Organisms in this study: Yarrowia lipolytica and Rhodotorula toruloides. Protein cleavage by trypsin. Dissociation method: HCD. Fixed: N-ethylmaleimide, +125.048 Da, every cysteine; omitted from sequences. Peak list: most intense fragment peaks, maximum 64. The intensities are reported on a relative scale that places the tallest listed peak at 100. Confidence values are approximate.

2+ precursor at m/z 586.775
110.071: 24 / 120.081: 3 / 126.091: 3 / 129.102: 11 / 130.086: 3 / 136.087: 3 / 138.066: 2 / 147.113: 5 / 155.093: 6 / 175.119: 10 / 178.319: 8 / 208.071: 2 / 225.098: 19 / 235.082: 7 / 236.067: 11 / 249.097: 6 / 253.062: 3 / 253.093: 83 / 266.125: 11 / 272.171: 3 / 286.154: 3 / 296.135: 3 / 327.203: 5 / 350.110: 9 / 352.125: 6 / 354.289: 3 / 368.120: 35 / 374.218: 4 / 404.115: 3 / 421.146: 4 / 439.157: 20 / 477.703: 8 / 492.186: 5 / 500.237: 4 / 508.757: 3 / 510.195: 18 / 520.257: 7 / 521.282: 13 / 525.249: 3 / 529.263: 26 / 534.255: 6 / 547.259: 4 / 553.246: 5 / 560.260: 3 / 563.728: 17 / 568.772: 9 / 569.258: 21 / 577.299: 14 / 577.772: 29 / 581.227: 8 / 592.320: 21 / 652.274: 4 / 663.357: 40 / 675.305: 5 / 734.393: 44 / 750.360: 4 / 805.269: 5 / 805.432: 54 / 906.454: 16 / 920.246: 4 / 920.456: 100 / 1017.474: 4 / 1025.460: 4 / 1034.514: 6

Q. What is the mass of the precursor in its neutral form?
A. Evaluating 2 × (m/z − 1.00728) gives 1171.535 Da.

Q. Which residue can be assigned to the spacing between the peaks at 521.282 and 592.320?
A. The match is alanine (A): gap 71.038, residue mass 71.037.

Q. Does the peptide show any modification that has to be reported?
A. None to report.

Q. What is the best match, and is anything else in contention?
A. DHDAAAAFAQR - near certain

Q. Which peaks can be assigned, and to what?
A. 175.119 is y1 | 374.218 is y3 | 521.282 is y4 | 592.320 is y5 | 663.357 is y6 | 734.393 is y7 | 805.432 is y8 | 920.456 is y9 | 529.263 is y10++ | 253.093 is b2 | 368.120 is b3 | 439.157 is b4 | 510.195 is b5 | 581.227 is b6 | 652.274 is b7 | 286.154 is y2-NH3 | 520.257 is y10-H2O++ | 235.082 is b2-H2O | 350.110 is b3-H2O | 421.146 is b4-H2O | 492.186 is b5-H2O | 225.098 is a2 | 577.772 is parent-H2O++ | 110.071 is immonium H | 120.081 is immonium F